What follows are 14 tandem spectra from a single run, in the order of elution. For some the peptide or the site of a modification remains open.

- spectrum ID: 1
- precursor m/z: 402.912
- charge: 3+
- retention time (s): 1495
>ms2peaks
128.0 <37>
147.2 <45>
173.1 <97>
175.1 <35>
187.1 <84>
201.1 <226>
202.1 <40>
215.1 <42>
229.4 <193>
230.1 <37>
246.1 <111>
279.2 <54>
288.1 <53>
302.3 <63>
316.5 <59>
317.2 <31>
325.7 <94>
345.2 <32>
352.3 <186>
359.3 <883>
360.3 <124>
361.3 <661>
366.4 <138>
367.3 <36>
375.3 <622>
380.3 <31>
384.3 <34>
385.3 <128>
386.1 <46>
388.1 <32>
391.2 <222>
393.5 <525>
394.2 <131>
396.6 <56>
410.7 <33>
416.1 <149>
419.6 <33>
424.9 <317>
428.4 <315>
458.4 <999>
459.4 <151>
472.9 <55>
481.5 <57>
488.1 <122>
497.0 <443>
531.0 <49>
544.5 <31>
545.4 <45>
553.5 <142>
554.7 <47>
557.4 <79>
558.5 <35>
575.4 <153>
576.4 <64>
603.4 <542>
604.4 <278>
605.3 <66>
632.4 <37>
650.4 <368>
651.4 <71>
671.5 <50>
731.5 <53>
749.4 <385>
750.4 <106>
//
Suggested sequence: TIHPSNVVIVK (confident)
Monoisotopic mass: 1205.7132 Da; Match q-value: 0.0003; Measured neutral mass: 1205.714 Da
Marked peaks:
- y1, 147.2
- y2, 246.1
- y3, 359.3
- y4, 458.4
- y5, 557.4
- y5++, 279.2
- y6, 671.5
- y8++, 428.4
- y9++, 497.0
- y10++, 553.5
- b2, 215.1
- b3, 352.3
- b6, 650.4
- b6++, 325.7
- b7, 749.4
- b7++, 375.3
- b8++, 424.9
- b9++, 481.5
- b10++, 531.0
- b6-H2O, 632.4
- b7-H2O++, 366.4
- a2, 187.1
- y3 13C, 360.3
- y4 13C, 459.4
- y5 13C, 558.5
- b6 13C, 651.4
- b7 13C, 750.4

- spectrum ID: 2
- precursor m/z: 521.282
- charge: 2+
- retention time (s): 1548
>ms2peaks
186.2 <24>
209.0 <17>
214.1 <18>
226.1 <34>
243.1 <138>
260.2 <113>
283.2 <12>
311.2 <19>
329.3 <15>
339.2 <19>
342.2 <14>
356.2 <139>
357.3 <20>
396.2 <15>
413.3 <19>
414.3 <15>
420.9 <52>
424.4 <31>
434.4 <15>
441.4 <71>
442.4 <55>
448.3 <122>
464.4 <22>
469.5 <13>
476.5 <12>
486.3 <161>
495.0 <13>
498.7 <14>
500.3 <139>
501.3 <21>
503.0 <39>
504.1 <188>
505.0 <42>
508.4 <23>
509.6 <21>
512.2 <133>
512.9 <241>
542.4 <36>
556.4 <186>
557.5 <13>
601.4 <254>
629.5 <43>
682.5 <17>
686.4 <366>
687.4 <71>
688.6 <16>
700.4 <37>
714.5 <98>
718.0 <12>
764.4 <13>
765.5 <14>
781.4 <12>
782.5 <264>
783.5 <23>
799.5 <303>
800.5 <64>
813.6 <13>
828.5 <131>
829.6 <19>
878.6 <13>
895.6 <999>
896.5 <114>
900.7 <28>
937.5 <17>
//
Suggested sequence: GLGVNDPELK (likely)
Measured neutral mass: 1040.549 Da
Marked peaks:
- y2, 260.2
- y4, 486.3
- y5, 601.4
- b5, 441.4
- b6, 556.4
- b8, 782.5
- b9, 895.6
- b5-NH3, 424.4
- parent-H2O++, 512.2
- b6 13C, 557.5
- b8 13C, 783.5
- b9 13C, 896.5

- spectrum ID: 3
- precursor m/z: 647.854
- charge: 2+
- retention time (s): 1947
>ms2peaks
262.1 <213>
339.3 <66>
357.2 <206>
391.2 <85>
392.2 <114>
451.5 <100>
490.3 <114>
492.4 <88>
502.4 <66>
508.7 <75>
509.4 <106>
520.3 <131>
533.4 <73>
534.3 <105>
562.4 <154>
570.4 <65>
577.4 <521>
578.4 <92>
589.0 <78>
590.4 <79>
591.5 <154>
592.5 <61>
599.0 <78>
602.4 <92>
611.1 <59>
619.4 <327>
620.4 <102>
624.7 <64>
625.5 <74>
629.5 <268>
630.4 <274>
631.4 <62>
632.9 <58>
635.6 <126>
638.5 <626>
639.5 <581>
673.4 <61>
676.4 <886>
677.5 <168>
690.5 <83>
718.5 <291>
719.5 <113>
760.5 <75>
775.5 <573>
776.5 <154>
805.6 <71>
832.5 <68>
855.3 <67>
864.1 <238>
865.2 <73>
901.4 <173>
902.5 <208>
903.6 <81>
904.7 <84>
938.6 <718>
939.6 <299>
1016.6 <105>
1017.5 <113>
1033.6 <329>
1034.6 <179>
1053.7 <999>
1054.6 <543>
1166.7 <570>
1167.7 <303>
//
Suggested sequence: KIDYVVSVESR (confident)
Monoisotopic mass: 1293.6929 Da; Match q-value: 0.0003; Measured neutral mass: 1293.693 Da
Marked peaks:
- y2, 262.1
- y3, 391.2
- y4, 490.3
- y5, 577.4
- y6, 676.4
- y7, 775.5
- y8, 938.6
- y9, 1053.7
- y10, 1166.7
- b3, 357.2
- b4, 520.3
- b5, 619.4
- b6, 718.5
- b7, 805.6
- b8, 904.7
- b9, 1033.6
- b3-H2O, 339.3
- b4-H2O, 502.4
- b5-NH3, 602.4
- b9-NH3, 1016.6
- a4, 492.4
- parent-H2O++, 638.5
- y5 13C, 578.4
- b5 13C, 620.4
- y6 13C, 677.5
- b6 13C, 719.5
- y7 13C, 776.5
- y8 13C, 939.6
- b9 13C, 1034.6
- y9 13C, 1054.6
- y10 13C, 1167.7

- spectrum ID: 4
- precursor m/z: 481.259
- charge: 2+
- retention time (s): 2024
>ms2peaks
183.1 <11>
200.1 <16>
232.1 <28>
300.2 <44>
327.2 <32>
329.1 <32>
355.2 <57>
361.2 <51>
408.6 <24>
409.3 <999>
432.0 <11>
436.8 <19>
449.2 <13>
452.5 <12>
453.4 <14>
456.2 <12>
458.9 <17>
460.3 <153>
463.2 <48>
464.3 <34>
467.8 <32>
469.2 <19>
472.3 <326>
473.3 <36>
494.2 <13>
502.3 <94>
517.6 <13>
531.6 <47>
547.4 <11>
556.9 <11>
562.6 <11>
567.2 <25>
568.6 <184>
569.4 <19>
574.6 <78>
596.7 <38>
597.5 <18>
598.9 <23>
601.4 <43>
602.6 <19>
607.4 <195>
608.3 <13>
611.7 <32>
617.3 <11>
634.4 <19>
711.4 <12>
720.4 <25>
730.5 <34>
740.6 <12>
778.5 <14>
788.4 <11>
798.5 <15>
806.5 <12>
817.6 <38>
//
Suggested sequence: GSPLFVEGR (confident)
Monoisotopic mass: 960.5029 Da; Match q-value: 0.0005; Measured neutral mass: 960.503 Da
Marked peaks:
- y2, 232.1
- y3, 361.2
- y4, 460.3
- y5, 607.4
- y6, 720.4
- y7, 817.6
- y7++, 409.3
- b4, 355.2
- b5, 502.3
- b6, 601.4
- b7, 730.5
- a4, 327.2
- parent-H2O++, 472.3
- b6 13C, 602.6
- y5 13C, 608.3

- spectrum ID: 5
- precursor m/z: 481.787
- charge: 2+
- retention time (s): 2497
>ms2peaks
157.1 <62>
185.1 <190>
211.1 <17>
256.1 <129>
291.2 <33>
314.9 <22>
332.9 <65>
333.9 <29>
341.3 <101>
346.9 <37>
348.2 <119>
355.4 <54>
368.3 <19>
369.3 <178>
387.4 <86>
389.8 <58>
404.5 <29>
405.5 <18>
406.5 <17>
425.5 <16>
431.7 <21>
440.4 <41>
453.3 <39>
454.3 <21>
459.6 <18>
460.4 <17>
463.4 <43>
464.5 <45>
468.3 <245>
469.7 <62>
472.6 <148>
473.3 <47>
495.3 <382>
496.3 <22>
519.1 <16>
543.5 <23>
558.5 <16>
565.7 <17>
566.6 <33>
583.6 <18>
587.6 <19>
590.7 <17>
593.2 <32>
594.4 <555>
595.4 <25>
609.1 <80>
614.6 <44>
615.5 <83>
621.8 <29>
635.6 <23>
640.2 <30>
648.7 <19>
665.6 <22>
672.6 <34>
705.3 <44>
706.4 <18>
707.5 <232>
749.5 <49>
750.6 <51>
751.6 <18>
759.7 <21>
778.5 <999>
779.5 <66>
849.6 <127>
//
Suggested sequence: IAALVFGSGK (confident)
Monoisotopic mass: 961.5597 Da; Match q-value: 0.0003; Measured neutral mass: 961.559 Da
Marked peaks:
- y3, 291.2
- y4, 348.2
- y5, 495.3
- y6, 594.4
- y7, 707.5
- y8, 778.5
- y9, 849.6
- b2, 185.1
- b3, 256.1
- b4, 369.3
- b5, 468.3
- b6, 615.5
- b7, 672.6
- b8, 759.7
- a2, 157.1
- a4, 341.3
- a5, 440.4
- parent-H2O++, 472.6
- y5 13C, 496.3
- y6 13C, 595.4
- y8 13C, 779.5

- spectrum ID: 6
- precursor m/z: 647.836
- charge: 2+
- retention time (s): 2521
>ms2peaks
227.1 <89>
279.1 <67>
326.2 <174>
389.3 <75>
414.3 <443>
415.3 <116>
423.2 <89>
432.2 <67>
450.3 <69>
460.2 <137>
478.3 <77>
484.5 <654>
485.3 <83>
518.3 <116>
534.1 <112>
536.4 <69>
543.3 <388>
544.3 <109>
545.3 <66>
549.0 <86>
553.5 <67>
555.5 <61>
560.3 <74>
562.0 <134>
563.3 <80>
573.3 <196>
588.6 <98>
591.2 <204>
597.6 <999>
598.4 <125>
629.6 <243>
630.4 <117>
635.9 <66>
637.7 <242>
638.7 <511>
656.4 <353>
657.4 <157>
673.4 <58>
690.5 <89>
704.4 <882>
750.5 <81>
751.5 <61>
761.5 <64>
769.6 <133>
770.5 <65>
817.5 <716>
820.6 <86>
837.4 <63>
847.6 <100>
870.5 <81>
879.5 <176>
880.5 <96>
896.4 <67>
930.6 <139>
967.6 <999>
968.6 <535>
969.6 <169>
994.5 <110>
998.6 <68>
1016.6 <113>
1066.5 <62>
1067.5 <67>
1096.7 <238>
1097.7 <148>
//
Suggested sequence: YGGSILGEETIR (probable)
Monoisotopic mass: 1293.6565 Da; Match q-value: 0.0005; Measured neutral mass: 1293.657 Da
Marked peaks:
- y3, 389.3
- y4, 518.3
- y6, 704.4
- y7, 817.5
- y8, 930.6
- b5, 478.3
- b6, 591.2
- b5-H2O, 460.2
- b6-H2O, 573.3
- a5, 450.3
- parent-H2O++, 638.7

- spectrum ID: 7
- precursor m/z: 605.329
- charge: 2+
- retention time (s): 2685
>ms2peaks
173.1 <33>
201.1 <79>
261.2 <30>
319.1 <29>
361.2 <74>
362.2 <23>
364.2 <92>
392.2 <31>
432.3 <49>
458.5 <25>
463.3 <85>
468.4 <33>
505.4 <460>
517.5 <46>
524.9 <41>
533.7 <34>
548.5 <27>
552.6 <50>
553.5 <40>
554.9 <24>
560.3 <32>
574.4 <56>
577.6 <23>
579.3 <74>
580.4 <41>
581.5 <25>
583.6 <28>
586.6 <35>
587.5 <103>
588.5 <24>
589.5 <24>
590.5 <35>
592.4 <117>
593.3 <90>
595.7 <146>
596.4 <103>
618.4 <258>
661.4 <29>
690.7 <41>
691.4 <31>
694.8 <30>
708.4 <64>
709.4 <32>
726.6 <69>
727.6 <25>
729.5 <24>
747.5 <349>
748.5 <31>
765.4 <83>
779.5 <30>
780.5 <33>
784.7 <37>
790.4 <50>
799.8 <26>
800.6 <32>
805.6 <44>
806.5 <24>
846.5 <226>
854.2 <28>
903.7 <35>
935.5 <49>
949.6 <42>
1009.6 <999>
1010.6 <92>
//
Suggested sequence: TVYVEPFINK (confident)
Monoisotopic mass: 1208.6441 Da; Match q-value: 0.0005; Measured neutral mass: 1208.643 Da
Marked peaks:
- y2, 261.2
- y5, 618.4
- y6, 747.5
- y7, 846.5
- y8, 1009.6
- y8++, 505.4
- y9++, 554.9
- b3, 364.2
- b4, 463.3
- b5, 592.4
- b8, 949.6
- y6-H2O, 729.5
- b5-H2O, 574.4
- a2, 173.1
- a6, 661.4
- parent-H2O++, 596.4
- y6 13C, 748.5
- y8 13C, 1010.6

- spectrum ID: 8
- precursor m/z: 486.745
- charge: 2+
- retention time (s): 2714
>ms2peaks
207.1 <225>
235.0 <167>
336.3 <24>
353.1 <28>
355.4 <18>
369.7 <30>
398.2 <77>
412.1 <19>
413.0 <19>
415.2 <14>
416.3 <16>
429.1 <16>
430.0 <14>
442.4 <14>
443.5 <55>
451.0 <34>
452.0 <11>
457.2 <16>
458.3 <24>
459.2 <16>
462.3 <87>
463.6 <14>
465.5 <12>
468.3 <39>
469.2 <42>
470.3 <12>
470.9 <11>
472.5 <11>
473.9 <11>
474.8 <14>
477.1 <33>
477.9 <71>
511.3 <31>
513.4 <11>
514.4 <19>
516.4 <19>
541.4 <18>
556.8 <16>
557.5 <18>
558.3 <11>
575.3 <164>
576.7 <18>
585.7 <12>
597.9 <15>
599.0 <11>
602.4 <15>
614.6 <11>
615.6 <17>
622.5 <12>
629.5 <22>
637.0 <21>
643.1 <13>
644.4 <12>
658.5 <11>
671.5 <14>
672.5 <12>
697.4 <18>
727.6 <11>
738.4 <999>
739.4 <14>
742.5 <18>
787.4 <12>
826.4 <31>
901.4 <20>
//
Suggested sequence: AYYLWEK (confident)
Monoisotopic mass: 971.4753 Da; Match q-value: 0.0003; Measured neutral mass: 971.475 Da
Marked peaks:
- y3, 462.3
- y4, 575.3
- y5, 738.4
- y5++, 369.7
- b2, 235.0
- b3, 398.2
- b4, 511.3
- b6, 826.4
- a2, 207.1
- parent-H2O++, 477.9
- y5 13C, 739.4

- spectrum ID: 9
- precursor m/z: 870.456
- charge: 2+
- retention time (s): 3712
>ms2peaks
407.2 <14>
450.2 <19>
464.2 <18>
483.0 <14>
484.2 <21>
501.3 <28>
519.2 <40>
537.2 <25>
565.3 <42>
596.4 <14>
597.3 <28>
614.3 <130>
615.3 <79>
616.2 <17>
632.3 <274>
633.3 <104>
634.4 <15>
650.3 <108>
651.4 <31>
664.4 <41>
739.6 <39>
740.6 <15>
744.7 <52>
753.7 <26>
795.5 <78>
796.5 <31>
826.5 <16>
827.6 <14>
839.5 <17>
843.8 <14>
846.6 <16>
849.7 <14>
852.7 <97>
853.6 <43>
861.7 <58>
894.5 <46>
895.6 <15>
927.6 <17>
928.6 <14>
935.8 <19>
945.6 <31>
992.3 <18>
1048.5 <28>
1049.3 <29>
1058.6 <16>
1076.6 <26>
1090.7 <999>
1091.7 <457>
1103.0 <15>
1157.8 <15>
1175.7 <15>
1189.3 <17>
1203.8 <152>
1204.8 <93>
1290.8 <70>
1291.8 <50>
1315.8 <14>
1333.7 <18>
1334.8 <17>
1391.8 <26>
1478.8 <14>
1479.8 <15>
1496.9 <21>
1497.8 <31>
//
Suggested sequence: SFNTSLPVVMVTGYPK (confident)
Monoisotopic mass: 1738.8964 Da; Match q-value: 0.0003; Measured neutral mass: 1738.897 Da
Marked peaks:
- y5, 565.3
- y6, 664.4
- y7, 795.5
- y8, 894.5
- y10, 1090.7
- y11, 1203.8
- y12, 1290.8
- y13, 1391.8
- y14++, 753.7
- b5, 537.2
- b6, 650.3
- b9, 945.6
- b10, 1076.6
- b14, 1496.9
- b5-H2O, 519.2
- b6-H2O, 632.3
- parent-H2O++, 861.7
- b6 13C, 651.4
- y7 13C, 796.5
- y8 13C, 895.6
- y10 13C, 1091.7
- y11 13C, 1204.8
- y12 13C, 1291.8

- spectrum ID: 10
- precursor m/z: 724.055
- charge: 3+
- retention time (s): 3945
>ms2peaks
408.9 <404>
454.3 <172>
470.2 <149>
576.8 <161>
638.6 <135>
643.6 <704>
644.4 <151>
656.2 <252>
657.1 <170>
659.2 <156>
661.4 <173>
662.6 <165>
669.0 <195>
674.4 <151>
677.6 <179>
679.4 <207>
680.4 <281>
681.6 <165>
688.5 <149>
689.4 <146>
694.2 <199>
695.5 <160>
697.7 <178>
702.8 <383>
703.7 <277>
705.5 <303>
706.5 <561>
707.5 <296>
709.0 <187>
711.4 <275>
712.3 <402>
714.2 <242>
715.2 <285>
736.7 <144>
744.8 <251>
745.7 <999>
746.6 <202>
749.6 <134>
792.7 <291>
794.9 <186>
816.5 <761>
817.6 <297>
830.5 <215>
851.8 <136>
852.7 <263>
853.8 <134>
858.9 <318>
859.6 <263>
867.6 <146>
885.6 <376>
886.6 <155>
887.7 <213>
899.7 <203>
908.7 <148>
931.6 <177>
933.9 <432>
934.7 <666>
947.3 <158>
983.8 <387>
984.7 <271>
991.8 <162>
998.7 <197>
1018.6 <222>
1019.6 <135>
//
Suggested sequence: AVALVSDAGTPGISDPGFNLIR (probable)
Monoisotopic mass: 2169.1430 Da; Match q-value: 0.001; Measured neutral mass: 2169.143 Da
Marked peaks:
- y7, 816.5
- y7++, 408.9
- y8, 931.6
- y9, 1018.6
- y12++, 643.6
- y13++, 694.2
- y17++, 858.9
- y18++, 908.7
- b5, 454.3
- b13++, 576.8
- b21++, 998.7
- b10 or b19++, 885.6
- y7 13C, 817.6
- y9 13C, 1019.6

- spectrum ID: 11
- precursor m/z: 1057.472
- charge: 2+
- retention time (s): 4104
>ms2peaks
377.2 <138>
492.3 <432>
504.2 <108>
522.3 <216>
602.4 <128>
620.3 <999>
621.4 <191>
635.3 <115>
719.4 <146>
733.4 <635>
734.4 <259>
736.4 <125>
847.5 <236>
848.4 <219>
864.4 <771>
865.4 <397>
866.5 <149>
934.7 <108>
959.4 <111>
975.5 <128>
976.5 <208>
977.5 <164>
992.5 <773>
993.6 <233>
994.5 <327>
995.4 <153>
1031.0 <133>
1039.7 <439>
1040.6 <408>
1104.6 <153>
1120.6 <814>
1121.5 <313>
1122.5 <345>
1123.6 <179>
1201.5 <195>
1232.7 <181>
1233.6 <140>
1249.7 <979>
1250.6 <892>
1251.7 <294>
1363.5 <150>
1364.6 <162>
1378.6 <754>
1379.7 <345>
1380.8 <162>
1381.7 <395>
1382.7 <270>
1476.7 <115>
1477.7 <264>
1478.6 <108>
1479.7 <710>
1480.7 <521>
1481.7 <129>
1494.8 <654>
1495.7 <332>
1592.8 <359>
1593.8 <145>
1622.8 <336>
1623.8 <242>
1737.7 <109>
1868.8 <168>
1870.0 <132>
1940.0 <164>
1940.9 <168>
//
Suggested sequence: MNFELTEEQQMIQDMAR (confident)
Monoisotopic mass: 2112.9278 Da; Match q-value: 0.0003; Measured neutral mass: 2112.929 Da
Marked peaks:
- y3, 377.2
- y4, 492.3
- y5, 620.3
- y6, 733.4
- y7, 864.4
- y8, 992.5
- y9, 1120.6
- y10, 1249.7
- y11, 1378.6
- y12, 1479.7
- y13, 1592.8
- b4, 522.3
- b5, 635.3
- b6, 736.4
- b8, 994.5
- b9, 1122.5
- b11, 1381.7
- b12, 1494.8
- b13, 1622.8
- b14, 1737.7
- b15, 1868.8
- y5-H2O, 602.4
- y8-NH3, 975.5
- b4-H2O, 504.2
- b6-NH3, 719.4
- b8-H2O, 976.5
- b9-H2O, 1104.6
- b11-NH3, 1364.6
- b12-H2O, 1476.7
- b12-NH3, 1477.7
- y7-NH3 or b7-H2O, 847.5
- y5 13C, 621.4
- y6 13C, 734.4
- b8-H2O 13C, 977.5
- y8 13C, 993.6
- b8 13C, 995.4
- y9 13C, 1121.5
- b9 13C, 1123.6
- y11 13C, 1379.7
- b11 13C, 1382.7
- b12-NH3 13C, 1478.6
- y12 13C, 1480.7
- b12 13C, 1495.7
- y13 13C, 1593.8
- b13 13C, 1623.8
- b15 13C, 1870.0

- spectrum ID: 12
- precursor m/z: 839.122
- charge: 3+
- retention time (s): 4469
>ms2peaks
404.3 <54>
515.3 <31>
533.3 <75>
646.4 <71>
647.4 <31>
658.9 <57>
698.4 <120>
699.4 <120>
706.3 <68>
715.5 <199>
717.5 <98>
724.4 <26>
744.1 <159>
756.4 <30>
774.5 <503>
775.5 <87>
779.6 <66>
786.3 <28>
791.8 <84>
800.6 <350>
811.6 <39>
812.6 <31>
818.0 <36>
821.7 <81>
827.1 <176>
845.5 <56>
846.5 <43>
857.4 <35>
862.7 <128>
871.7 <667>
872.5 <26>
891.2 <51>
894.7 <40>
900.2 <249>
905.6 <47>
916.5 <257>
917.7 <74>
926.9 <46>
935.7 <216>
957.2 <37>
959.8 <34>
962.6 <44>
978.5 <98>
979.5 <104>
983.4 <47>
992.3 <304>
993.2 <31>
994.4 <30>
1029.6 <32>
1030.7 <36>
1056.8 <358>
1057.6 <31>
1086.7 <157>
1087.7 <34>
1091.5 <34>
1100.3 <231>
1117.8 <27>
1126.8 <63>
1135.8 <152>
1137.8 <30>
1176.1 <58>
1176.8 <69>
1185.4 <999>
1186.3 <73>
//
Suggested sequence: TFDVSRPGVASQALGIAAGALESAVK (confident)
Monoisotopic mass: 2514.3442 Da; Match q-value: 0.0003; Measured neutral mass: 2514.344 Da
Marked peaks:
- y4, 404.3
- y5, 533.3
- y6, 646.4
- y7, 717.5
- y8, 774.5
- y9, 845.5
- y10, 916.5
- y11, 1029.6
- y12, 1086.7
- y20++, 905.6
- b10, 1030.7
- b13++, 658.9
- b14++, 715.5
- b15++, 744.1
- b16++, 800.6
- b18++, 871.7
- b19++, 900.2
- b20++, 935.7
- b21++, 992.3
- b22++, 1056.8
- b23++, 1100.3
- b24++, 1135.8
- b25++, 1185.4
- b17-H2O++, 827.1
- b18-H2O++, 862.7
- y6 13C, 647.4
- y10 13C, 917.7
- y12 13C, 1087.7

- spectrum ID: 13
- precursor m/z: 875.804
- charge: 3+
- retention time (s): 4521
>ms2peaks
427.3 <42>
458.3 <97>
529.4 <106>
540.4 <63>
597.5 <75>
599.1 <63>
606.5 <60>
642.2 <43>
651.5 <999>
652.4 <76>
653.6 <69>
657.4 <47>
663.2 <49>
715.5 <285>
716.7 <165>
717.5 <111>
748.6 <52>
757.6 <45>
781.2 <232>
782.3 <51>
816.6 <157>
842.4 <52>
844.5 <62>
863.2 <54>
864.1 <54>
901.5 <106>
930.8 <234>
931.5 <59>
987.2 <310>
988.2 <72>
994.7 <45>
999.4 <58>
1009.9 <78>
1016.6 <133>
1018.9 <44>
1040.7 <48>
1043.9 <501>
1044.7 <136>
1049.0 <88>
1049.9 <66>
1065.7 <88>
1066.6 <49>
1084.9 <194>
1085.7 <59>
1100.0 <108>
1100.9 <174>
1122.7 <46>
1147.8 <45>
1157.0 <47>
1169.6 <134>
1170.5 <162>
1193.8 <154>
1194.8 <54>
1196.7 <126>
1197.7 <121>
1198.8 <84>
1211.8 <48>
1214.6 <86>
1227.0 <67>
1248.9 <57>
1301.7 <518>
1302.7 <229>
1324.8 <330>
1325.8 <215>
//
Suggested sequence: KTPDLIILDIAMPGMDGSEVAGILR (confident)
Monoisotopic mass: 2624.3917 Da; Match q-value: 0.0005; Measured neutral mass: 2624.390 Da
Marked peaks:
- y4, 458.3
- y5, 529.4
- y7, 757.6
- y8, 844.5
- y9, 901.5
- y10, 1016.6
- y11, 1147.8
- y13, 1301.7
- y13++, 651.5
- b10, 1122.7
- b11, 1193.8
- b11++, 597.5
- b12, 1324.8
- b12++, 663.2
- b16++, 863.2
- b20++, 1049.0
- b21++, 1084.9
- b23++, 1169.6
- b11 13C, 1194.8
- y13 13C, 1302.7
- b12 13C, 1325.8

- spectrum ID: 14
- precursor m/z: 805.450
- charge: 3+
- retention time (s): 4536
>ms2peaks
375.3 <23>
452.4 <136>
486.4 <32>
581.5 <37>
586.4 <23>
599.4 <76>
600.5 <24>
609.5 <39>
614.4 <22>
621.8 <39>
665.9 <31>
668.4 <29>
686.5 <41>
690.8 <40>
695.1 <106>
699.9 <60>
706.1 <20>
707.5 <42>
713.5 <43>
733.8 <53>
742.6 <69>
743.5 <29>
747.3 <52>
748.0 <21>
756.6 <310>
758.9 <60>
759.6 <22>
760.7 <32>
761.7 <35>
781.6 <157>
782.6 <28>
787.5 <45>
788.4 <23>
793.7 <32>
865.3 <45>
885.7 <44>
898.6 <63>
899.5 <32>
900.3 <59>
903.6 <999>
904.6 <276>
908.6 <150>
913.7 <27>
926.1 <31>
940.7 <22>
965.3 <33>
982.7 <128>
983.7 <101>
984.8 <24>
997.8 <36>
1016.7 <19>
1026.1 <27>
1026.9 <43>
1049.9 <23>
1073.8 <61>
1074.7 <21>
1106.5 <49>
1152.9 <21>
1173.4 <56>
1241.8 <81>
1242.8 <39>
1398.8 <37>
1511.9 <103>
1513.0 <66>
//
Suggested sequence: GLDSLLSIVQM[Oxidation]PAGIPVATFAIGK (probable)
Monoisotopic mass: 2413.3291 Da; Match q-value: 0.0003; Measured neutral mass: 2413.328 Da
Marked peaks:
- y7, 707.5
- y9, 903.6
- y9++, 452.4
- y10, 1016.7
- y11, 1073.8
- y13, 1241.8
- y14++, 695.1
- y17++, 865.3
- y18++, 908.6
- y19++, 965.3
- b5, 486.4
- b6, 599.4
- b9, 898.6
- b14, 1398.8
- b15, 1511.9
- b15++, 756.6
- b19++, 940.7
- y9-H2O, 885.7
- b6-H2O, 581.5
- b8-H2O, 781.6
- b6 13C, 600.5
- b8-H2O 13C, 782.6
- b9 13C, 899.5
- y9 13C, 904.6
- y11 13C, 1074.7
- y13 13C, 1242.8
- b15 13C, 1513.0

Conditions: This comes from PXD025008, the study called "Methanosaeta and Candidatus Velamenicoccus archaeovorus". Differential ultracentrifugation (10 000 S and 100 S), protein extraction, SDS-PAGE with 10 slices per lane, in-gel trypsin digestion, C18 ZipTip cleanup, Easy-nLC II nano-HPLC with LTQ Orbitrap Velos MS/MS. The enzyme used for digestion was trypsin. The mass spectrometer used was LTQ Orbitrap Velos, with CID as the fragmentation method. Fragment tolerance: 0.5 m/z.